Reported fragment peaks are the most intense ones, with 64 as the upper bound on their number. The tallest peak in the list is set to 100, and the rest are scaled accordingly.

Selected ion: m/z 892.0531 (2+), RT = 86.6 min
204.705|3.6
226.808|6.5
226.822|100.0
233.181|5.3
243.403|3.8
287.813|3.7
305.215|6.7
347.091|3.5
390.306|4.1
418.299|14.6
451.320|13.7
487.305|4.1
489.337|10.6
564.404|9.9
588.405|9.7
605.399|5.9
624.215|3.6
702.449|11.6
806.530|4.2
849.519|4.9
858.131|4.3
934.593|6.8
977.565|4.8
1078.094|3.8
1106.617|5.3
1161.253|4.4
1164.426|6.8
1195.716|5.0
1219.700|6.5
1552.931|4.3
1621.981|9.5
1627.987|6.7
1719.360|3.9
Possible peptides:
1) (+304.21)-LAVNFGAEILK(+304.21) (prob. 0.99)
PTMs: a TMTpro tag on the N-terminus and a TMTpro tag on K11
Chemical formula: C71[13C]14H141N15[15N]4O21
Measured neutral mass: 1782.092 Da
Assigned peaks:
mz,ion
418.30,b1
451.32,y1
702.45,b4
489.34,b2
564.40,y2
588.41,b3
934.59,y6
305.22,intact tag
1219.70,b9
1106.62,b8
849.52,b5
806.53,y4
390.31,a1

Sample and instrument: Enzyme used for proteolysis: trypsin. Spectra from Orbitrap Fusion Lumos.